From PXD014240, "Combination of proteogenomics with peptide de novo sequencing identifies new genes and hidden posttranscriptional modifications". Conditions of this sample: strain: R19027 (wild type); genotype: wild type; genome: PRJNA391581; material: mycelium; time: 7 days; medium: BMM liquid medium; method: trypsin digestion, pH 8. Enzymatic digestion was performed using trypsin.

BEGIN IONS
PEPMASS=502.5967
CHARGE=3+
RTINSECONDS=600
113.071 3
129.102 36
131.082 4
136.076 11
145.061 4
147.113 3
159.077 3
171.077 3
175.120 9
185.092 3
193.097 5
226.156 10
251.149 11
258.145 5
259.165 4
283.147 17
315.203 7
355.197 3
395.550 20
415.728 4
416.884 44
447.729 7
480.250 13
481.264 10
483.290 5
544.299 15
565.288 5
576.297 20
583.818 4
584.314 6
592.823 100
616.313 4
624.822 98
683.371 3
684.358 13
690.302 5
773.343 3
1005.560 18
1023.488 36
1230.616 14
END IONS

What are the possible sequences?
1. SGIPKETLDSM(+15.99)RR 99%

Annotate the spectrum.
m/z 145.061: b2
m/z 175.120: y1
m/z 251.149: y4-CH4SO++
m/z 258.145: b3
m/z 283.147: y4++
m/z 355.197: b4
m/z 415.728: y7-CH4SO++
m/z 416.884: y10+++
m/z 447.729: y7++
m/z 481.264: precursor-CH4SO+++
m/z 483.290: b5
m/z 544.299: y9-CH4SO++
m/z 565.288: y4
m/z 576.297: y9++
m/z 592.823: y10-CH4SO++
m/z 616.313: y10-NH3++
m/z 624.822: y10++
m/z 684.358: int. PKETLD
m/z 1023.488: y8
m/z 1230.616: y10-H2O